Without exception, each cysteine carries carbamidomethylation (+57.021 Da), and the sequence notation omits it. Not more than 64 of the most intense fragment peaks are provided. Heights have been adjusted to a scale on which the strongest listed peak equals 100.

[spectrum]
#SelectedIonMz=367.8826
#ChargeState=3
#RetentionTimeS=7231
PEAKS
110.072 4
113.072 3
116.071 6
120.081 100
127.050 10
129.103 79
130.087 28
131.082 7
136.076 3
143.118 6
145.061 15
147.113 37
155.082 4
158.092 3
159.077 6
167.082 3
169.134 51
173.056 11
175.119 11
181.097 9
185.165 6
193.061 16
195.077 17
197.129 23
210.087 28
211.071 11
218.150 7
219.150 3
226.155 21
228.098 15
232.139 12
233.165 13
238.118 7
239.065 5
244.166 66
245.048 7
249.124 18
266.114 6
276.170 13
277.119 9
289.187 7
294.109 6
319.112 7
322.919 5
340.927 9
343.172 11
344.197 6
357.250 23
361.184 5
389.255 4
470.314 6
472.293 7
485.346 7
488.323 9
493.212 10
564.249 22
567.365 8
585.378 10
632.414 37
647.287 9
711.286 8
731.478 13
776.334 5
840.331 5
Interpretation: DGTPVFKLPK
Match confidence: secure
Other contenders: none
Mods: none | Elemental formula: C52H84N12O14 | Calculated monoisotopic mass: 1100.6230 Da | Error: +2.7 ppm | Share of listed intensity explained: 50% | Protein: Mitochondrial 10-formyltetrahydrofolate dehydrogenase (ALDH1L2, Q3SY69)
Peak labels:
147.113 → y1 +K
244.166 → y2 +P
357.250 → y3 +L
485.346 → y4 +K
632.414 → y5 +F
731.478 → y6 +V
173.056 → b2 +DG
129.103 → y1-H2O
130.087 → y1-NH3
226.155 → y2-H2O
145.061 → a2
344.197 → internal PVF
389.255 → internal FKL
472.293 → internal PVFK
488.323 → internal VFKL
585.378 → internal PVFKL
120.081 → immonium F

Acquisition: The specimen is from Homo sapiens. Experimental condition: strain: HEK293T; material: cells; method: Q Exactive, data-dependent MS/MS. Cleaved with trypsin. Acquired with HCD fragmentation.